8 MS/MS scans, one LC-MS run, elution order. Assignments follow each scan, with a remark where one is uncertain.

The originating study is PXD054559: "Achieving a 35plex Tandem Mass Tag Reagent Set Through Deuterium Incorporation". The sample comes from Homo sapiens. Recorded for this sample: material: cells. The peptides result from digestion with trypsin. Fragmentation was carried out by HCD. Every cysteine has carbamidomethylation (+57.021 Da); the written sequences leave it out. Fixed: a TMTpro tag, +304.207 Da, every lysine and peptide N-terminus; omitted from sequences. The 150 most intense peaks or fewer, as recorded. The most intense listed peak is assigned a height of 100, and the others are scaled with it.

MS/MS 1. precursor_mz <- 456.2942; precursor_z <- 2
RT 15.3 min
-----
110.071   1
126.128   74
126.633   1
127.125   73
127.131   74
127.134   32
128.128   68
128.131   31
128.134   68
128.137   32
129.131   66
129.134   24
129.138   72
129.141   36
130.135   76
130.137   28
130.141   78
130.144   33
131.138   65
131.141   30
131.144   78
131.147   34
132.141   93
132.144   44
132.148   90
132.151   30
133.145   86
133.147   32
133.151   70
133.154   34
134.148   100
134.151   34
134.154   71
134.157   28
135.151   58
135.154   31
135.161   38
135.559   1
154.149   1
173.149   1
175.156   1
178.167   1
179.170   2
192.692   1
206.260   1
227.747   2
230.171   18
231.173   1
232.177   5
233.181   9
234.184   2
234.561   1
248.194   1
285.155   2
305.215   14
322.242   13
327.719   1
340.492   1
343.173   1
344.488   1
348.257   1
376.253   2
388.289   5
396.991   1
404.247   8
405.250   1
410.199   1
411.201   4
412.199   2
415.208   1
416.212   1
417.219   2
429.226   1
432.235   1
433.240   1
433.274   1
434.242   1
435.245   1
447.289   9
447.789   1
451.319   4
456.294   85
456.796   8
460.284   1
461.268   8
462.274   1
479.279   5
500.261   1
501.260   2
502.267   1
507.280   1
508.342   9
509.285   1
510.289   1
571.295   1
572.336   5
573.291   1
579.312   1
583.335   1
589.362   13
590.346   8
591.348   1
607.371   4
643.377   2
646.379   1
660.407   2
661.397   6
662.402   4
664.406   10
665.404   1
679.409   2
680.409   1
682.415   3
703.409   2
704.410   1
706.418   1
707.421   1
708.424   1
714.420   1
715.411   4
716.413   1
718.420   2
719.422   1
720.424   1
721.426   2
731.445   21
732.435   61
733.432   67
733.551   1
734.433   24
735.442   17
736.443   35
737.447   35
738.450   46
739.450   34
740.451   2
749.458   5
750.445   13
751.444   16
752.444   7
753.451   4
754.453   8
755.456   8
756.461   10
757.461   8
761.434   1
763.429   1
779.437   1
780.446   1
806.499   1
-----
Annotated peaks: none
Best candidate: not identified

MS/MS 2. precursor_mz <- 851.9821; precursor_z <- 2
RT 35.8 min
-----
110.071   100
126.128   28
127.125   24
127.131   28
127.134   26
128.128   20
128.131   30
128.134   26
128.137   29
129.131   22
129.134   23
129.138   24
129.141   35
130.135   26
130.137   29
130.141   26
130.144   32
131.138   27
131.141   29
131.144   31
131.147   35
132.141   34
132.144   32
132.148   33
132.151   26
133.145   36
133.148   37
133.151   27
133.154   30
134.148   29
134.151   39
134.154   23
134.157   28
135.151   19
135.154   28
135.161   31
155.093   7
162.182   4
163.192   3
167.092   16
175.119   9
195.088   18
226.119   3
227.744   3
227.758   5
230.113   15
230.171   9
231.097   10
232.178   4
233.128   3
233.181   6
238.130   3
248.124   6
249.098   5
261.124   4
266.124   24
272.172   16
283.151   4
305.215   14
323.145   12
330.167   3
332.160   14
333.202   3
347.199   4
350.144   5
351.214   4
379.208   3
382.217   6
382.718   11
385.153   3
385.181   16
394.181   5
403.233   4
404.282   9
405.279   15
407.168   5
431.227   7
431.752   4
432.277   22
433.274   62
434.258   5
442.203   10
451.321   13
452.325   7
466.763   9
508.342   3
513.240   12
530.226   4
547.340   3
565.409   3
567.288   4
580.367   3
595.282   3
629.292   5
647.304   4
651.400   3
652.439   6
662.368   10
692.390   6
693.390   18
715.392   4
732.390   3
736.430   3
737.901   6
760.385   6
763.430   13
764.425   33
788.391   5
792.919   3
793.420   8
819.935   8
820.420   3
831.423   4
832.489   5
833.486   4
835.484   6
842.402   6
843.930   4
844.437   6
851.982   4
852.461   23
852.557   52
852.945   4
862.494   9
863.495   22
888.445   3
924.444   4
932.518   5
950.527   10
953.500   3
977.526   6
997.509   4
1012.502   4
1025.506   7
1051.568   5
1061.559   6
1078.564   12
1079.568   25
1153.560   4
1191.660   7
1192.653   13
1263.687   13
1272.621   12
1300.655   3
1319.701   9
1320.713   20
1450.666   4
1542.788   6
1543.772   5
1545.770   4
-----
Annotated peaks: none
Best candidate: unknown

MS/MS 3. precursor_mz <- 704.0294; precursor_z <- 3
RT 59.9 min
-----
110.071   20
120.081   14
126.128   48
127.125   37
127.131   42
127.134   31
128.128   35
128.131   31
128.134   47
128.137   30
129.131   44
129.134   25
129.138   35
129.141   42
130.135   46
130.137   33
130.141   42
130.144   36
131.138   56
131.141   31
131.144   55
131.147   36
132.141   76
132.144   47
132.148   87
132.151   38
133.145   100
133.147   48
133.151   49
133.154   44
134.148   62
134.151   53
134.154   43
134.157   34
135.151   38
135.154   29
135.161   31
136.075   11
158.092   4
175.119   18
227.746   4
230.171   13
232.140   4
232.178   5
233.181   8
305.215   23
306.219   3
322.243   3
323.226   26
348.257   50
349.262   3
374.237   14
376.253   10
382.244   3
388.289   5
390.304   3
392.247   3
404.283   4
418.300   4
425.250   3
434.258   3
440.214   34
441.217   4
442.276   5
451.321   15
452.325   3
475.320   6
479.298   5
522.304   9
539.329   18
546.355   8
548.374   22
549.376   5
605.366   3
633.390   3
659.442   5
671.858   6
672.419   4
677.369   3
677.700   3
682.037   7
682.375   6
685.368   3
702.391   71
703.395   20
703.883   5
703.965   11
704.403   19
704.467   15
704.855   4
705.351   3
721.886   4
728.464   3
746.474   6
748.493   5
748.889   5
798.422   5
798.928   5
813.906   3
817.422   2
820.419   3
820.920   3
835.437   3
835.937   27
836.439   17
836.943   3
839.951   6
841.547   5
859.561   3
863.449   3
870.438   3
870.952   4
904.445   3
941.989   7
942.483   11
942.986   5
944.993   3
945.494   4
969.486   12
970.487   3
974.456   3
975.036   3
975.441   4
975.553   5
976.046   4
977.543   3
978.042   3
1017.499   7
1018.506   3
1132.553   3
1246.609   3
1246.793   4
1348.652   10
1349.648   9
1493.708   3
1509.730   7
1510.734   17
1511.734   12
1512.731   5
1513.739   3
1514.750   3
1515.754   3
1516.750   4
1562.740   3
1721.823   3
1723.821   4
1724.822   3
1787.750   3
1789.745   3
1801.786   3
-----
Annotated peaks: none
Best candidate: unidentified

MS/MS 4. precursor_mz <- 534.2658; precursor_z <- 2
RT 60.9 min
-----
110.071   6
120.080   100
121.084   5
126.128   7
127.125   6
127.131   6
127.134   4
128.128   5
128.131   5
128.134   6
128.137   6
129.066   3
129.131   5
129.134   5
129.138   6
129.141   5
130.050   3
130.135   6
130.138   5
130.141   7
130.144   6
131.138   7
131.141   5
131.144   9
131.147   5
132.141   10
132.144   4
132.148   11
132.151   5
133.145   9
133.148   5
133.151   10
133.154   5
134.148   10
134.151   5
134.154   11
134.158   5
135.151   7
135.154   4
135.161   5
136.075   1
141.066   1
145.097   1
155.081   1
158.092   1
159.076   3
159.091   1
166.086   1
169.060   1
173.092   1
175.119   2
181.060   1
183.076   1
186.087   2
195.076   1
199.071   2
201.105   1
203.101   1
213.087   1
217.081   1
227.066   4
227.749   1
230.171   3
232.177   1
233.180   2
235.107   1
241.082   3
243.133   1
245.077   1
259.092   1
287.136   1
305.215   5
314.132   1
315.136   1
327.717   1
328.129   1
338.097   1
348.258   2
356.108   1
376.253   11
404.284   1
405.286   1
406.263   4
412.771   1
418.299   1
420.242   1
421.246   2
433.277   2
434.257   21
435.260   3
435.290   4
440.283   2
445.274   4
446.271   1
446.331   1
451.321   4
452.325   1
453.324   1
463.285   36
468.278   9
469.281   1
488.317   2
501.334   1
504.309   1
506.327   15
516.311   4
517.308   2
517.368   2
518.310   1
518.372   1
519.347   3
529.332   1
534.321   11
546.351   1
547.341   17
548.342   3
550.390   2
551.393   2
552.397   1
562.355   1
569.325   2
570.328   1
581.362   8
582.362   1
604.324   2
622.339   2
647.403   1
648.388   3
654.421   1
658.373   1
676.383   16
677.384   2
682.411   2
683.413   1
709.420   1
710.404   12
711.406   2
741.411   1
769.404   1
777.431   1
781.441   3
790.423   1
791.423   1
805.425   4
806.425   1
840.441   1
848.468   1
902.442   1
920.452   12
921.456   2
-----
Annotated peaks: none
Best candidate: unassigned

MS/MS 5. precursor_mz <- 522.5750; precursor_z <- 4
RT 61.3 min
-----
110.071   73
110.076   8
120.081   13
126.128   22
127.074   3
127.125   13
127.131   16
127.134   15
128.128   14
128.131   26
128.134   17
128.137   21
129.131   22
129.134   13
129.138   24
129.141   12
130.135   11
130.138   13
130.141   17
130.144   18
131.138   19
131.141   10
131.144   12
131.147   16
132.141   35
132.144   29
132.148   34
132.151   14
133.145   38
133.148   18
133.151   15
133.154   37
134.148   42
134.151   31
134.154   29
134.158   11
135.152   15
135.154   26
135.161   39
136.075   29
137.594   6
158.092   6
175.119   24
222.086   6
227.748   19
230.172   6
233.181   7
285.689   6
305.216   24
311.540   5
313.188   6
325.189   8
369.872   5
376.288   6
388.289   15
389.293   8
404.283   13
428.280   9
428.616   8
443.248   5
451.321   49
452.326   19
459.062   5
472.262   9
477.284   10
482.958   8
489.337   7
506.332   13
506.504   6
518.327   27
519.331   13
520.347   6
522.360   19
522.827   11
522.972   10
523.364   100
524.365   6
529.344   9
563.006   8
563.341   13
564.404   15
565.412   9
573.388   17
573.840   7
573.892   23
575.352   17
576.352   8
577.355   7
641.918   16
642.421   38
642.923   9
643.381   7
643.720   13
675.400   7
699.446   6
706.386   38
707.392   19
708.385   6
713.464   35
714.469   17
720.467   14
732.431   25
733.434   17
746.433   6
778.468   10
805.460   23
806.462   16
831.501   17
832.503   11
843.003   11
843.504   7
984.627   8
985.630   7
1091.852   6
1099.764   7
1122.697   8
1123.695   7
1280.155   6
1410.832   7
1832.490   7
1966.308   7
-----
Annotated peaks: imm(H) = 110.071, reporter ion = 126.128, reporter ion = 127.125, reporter ion = 127.131, reporter ion = 127.134, reporter ion = 128.128, reporter ion = 128.131, reporter ion = 128.134, reporter ion = 128.137, reporter ion = 129.131, reporter ion = 129.134, reporter ion = 129.138, reporter ion = 129.141, reporter ion = 130.135, reporter ion = 130.138, reporter ion = 130.141, reporter ion = 130.144, reporter ion = 131.138, reporter ion = 131.141, reporter ion = 131.144, reporter ion = 131.147, reporter ion = 132.141, reporter ion = 132.144, reporter ion = 132.148, reporter ion = 132.151, reporter ion = 133.145, reporter ion = 133.148, reporter ion = 133.151, reporter ion = 133.154, reporter ion = 134.148, reporter ion = 134.151, reporter ion = 134.154, reporter ion = 134.158, reporter ion = 135.152, reporter ion = 135.154, reporter ion = 135.161, y1-NH3 = 158.092, y1 = 175.119, tag ion = 305.216, internal-ALQ = 313.188, a1 = 376.288, b1 = 404.283, y8³⁺ = 428.280, y8³⁺ M+1 = 428.616, b2 = 518.327, b2 M+1 = 519.331, y4 = 529.344, b10³⁺ = 563.006, b10³⁺ M+1 = 563.341, y7²⁺ = 573.388, y7²⁺ M+1 = 573.892, y8²⁺ = 641.918, y5 = 642.421, b4 = 706.386, b4 M+1 = 707.392, y6 = 713.464, y6 M+1 = 714.469, b5 = 805.460, b5 M+1 = 806.462
Best candidate: VNMGVHKALQILR, probability 0.99

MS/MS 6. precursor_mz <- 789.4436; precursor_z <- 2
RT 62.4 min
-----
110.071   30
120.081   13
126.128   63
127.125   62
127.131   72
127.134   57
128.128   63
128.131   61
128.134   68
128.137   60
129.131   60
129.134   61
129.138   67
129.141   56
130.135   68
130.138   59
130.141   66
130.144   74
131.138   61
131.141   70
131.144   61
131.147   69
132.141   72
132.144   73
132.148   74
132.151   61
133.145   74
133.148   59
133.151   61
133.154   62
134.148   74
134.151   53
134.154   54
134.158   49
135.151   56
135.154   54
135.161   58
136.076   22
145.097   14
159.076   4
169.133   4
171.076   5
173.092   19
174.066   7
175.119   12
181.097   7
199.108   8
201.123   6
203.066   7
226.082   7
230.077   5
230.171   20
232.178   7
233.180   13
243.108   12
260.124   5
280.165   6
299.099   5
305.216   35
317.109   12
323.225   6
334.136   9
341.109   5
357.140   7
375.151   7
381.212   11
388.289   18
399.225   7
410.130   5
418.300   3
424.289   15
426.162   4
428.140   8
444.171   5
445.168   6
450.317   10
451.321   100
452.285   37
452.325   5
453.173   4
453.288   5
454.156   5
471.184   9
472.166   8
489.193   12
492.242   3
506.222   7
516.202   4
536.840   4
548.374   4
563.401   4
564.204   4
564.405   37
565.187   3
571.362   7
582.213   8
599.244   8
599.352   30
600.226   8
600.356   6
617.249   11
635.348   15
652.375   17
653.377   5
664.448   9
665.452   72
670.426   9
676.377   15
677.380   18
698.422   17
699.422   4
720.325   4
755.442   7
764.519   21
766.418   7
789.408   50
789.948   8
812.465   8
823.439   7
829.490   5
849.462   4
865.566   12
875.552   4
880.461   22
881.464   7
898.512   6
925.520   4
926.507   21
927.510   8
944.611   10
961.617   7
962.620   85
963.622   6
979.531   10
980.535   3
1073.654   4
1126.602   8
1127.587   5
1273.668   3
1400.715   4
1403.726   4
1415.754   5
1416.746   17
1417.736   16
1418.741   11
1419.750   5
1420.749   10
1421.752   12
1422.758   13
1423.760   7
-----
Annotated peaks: none
Best candidate: unassigned

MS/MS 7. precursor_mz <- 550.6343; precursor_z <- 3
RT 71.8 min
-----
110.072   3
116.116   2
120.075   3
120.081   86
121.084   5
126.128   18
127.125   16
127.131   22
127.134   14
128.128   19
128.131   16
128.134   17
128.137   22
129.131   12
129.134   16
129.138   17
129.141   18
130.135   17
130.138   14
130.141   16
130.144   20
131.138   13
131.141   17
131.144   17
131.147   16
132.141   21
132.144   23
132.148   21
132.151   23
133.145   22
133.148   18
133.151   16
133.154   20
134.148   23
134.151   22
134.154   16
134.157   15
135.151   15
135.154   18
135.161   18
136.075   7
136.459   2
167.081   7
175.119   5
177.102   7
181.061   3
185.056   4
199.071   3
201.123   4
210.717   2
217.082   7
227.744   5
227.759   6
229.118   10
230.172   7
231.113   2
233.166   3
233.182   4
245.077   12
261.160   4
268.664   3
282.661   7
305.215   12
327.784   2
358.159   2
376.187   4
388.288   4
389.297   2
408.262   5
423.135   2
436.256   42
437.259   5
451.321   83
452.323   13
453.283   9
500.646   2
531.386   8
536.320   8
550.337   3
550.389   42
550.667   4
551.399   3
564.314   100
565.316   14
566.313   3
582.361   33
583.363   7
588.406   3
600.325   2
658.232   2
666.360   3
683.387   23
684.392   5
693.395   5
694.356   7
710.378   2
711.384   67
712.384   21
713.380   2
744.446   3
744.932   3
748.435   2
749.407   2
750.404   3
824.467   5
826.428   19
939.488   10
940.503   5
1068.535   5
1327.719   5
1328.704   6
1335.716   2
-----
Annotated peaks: imm(F) = 120.081, imm(F) M+1 = 121.084, reporter ion = 126.128, reporter ion = 127.125, reporter ion = 127.131, reporter ion = 127.134, reporter ion = 128.128, reporter ion = 128.131, reporter ion = 128.134, reporter ion = 128.137, reporter ion = 129.131, reporter ion = 129.134, reporter ion = 129.138, reporter ion = 129.141, reporter ion = 130.135, reporter ion = 130.138, reporter ion = 130.141, reporter ion = 130.144, reporter ion = 131.138, reporter ion = 131.141, reporter ion = 131.144, reporter ion = 131.147, reporter ion = 132.141, reporter ion = 132.144, reporter ion = 132.148, reporter ion = 132.151, reporter ion = 133.145, reporter ion = 133.148, reporter ion = 133.151, reporter ion = 133.154, reporter ion = 134.148, reporter ion = 134.151, reporter ion = 134.154, reporter ion = 134.157, reporter ion = 135.151, reporter ion = 135.154, reporter ion = 135.161, internal-LD-CO = 201.123, internal-DE-CO = 217.082, internal-LD = 229.118, internal-FL-CO = 233.166, internal-DE = 245.077, internal-FL = 261.160, tag ion = 305.215, internal-LDE = 358.159, internal-FLD = 376.187, a1 = 408.262, b1 = 436.256, b1 M+1 = 437.259, y1 = 451.321, y1 M+1 = 452.323, a2 = 536.320, b2 = 564.314, b2 M+1 = 565.316, y2 = 582.361, y2 M+1 = 583.363, a3 = 683.387, a3 M+1 = 684.392, y3-H2O = 693.395, b3-NH3 = 694.356, b3 = 711.384, b3 M+1 = 712.384, b4 = 824.467, y4 = 826.428, b5 = 939.488, b6 = 1068.535
Best candidate: MQFLDEMK, probability 0.98

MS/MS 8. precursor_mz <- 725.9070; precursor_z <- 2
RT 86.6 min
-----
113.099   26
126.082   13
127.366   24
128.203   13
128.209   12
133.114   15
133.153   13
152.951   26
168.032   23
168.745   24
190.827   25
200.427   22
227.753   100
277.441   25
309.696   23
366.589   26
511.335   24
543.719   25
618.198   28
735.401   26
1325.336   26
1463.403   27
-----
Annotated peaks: none
Best candidate: no reliable match